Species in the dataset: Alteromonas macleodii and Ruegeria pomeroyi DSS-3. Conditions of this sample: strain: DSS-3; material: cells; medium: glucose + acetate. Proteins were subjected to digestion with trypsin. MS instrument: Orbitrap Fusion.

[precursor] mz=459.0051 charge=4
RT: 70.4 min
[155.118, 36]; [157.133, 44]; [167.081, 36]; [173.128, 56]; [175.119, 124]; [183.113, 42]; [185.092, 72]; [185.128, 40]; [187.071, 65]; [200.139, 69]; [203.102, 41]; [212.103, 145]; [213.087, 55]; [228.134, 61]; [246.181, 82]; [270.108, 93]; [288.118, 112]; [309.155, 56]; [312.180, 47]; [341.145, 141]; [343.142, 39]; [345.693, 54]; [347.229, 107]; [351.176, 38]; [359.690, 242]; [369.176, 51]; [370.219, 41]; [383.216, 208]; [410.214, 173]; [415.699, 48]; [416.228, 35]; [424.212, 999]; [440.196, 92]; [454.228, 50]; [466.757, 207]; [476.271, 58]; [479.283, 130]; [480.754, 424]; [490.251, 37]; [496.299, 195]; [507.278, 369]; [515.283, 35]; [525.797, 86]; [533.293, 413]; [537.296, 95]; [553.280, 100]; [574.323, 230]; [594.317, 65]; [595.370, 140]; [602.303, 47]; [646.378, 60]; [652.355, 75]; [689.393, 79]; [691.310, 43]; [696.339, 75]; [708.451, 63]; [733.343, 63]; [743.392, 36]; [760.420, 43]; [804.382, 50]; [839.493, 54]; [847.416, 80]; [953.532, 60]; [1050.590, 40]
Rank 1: RVNHPNEILNIGETVK, 0.99
Mods: none
Chemical formula: C79H133N25O25
Precursor mass error: +0.5 ppm
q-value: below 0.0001
Source protein: 30S ribosomal protein S1 (rpsA, Q5LVA0)
Residues: 231-246
Taxon: Ruegeria pomeroyi
Marked peaks: 424.212 -> b7 2+, 480.754 -> b8 2+, 533.293 -> y5, 507.278 -> b4, 359.690 -> b6 2+, 212.103 -> int(PN), 341.145 -> int(PNE), 479.283 -> a4, 288.118 -> int(GET), 347.229 -> y3, 537.296 -> b9 2+, 270.108 -> int(GET-H2O), 246.181 -> y2, 847.416 -> b7, 200.139 -> int(LN-CO), 187.071 -> int(GE), 594.317 -> b10 2+, 228.134 -> int(LN), 646.378 -> y6, 476.271 -> y4, 454.228 -> int(PNEI), 415.699 -> b7-NH3 2+, 760.420 -> y7, 370.219 -> b3, 351.176 -> b6-NH3 2+, 490.251 -> b4-NH3, 743.392 -> y7-NH3, 515.283 -> y5-H2O